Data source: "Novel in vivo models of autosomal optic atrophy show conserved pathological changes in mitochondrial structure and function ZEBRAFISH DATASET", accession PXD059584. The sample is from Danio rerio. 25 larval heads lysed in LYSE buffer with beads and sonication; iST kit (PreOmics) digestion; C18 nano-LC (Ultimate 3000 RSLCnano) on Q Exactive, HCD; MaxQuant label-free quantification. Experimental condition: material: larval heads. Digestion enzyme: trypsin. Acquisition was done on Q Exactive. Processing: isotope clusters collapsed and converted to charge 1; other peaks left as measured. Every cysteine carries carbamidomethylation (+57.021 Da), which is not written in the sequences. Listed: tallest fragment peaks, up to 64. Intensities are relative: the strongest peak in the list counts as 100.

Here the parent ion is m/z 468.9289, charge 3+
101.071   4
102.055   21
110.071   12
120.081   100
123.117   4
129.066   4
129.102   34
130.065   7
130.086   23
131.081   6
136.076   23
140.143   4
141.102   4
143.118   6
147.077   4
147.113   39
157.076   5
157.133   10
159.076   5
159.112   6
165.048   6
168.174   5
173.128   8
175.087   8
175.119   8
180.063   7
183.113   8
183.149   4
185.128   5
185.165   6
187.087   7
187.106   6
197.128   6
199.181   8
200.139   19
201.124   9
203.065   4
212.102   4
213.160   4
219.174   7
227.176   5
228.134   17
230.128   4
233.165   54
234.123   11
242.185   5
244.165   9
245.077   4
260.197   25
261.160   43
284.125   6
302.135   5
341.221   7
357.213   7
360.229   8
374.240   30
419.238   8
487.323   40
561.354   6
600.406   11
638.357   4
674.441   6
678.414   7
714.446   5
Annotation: 147.113: y1; 260.197: y2; 374.240: y3; 487.323: y4; 244.165: y4++; 600.406: y5; 714.446: y6; 261.160: b2; 360.229: b3; 129.102: y1-H2O; 130.086: y1-NH3; 242.185: y2-H2O; 357.213: y3-NH3; 233.165: a2; 159.112: internal VS-CO; 185.165: internal IV-CO; 187.106: internal VS; 199.181: internal LL-CO; 200.139: internal NL-CO; 203.065: internal SD; 213.160: internal IV; 227.176: internal LL; 228.134: internal NL; 245.077: internal DE; 284.125: internal VSD-H2O; 302.135: internal VSD; 341.221: internal NLL; 102.055: imm(E); 120.081: imm(F)
Assignment: FIVSDENLLNLK
P(correct): 99%
Also possible: n/a
PTMs: none
Elemental formula: C64H105N15O20
Calculated monoisotopic mass: 1403.7660 Da
Precursor mass error: -0.8 ppm
Explained intensity: 70%
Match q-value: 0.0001